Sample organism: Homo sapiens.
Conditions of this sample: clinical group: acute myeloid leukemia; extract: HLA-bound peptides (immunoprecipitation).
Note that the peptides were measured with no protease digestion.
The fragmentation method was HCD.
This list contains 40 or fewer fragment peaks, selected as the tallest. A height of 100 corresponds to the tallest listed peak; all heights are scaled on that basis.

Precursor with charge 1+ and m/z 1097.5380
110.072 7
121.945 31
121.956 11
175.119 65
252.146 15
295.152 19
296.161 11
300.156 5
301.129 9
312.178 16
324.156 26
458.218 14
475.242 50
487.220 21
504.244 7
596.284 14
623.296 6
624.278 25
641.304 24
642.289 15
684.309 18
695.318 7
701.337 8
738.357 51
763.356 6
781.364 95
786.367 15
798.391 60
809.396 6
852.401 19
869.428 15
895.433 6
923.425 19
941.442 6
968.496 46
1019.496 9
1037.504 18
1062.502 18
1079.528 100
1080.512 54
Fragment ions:
1079.53  precursor-H2O
781.36  y_6-NH3
175.12  y_1
798.39  y_6
1080.51  precursor-NH3
475.24  y_3
968.50  y_8
324.16  int PPE
624.28  int PPEYH
487.22  int PPEY
923.43  b_8
852.40  y_7-NH3
684.31  y_5-NH3
312.18  y_2
786.37  b_7
869.43  y_7
301.13  int YH
701.34  y_5
110.07  immonium H
895.43  a_8
300.16  b_3
Putative peptide: EVAPPEYHR
ID confidence: 0.99
Elemental formula: C49H72N14O15 | Monoisotopic mass: 1096.5302 Da | Matched intensity: 70% | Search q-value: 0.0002 | Protein's organism: Homo sapiens | Neutral mass: 1096.531 Da